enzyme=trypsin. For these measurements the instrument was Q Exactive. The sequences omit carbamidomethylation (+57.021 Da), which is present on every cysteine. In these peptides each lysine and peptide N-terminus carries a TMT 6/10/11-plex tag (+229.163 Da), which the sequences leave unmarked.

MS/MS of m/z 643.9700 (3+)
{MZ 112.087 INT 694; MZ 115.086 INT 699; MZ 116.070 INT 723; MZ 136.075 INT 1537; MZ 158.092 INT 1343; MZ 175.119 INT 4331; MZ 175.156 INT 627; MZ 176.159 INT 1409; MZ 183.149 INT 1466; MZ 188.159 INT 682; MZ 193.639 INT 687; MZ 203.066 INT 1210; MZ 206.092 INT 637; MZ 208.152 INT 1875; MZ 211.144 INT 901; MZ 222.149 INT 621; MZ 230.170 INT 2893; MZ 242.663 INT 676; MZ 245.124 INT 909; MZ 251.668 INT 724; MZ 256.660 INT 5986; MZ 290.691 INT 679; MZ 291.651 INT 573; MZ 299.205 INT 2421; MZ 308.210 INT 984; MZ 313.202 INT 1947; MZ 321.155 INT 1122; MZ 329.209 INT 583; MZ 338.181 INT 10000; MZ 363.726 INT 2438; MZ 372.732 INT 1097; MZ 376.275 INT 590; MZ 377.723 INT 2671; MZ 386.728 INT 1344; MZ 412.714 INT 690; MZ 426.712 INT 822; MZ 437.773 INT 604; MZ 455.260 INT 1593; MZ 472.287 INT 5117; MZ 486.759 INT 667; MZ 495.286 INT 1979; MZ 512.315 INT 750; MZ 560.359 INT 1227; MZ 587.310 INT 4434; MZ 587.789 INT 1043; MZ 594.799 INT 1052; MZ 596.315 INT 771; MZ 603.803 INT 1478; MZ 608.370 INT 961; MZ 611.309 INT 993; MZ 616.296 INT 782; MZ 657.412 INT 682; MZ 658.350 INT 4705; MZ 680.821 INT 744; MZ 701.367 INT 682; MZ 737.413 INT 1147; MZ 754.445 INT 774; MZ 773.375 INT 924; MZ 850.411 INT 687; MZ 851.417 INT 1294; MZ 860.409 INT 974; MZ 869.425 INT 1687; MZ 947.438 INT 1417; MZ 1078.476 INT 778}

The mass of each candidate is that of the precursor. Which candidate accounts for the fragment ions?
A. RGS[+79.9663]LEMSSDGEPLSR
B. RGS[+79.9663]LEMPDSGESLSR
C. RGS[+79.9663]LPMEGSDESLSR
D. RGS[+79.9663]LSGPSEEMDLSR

A, sequence RGS[+79.9663]LEMSSDGEPLSR. The counts of b and y ions that match are 10 for A, 6 for B, 3 for C and 3 for D.

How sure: secure
Peak assignments:
- 112.087: Imm-R-NH3
- 158.092: y1-NH3+
- 175.119: y1+
- 183.149: int(PL-CO)
- 193.639: b1++
- 203.066: int(SD)
- 211.144: int(PL)
- 222.149: b2++
- 230.170: intact tag
- 245.124: y2-NH3+
- 256.660: b3-H3PO4++
- 313.202: b4-H3PO4++
- 377.723: b5-H3PO4++
- 426.712: b5++
- 455.260: y4-NH3+
- 472.287: y4+
- 486.759: b7-H3PO4++
- 512.315: b3-H3PO4+
- 587.789: b9-H3PO4++
- 611.309: precursor-H3PO4+++
- 616.296: b10-H3PO4++
- 658.350: y6+
- 680.821: b11-H3PO4++
- 754.445: b5-H3PO4+
- 773.375: y7+
- 860.409: y8+
- 947.438: y9+
- 1078.476: y10+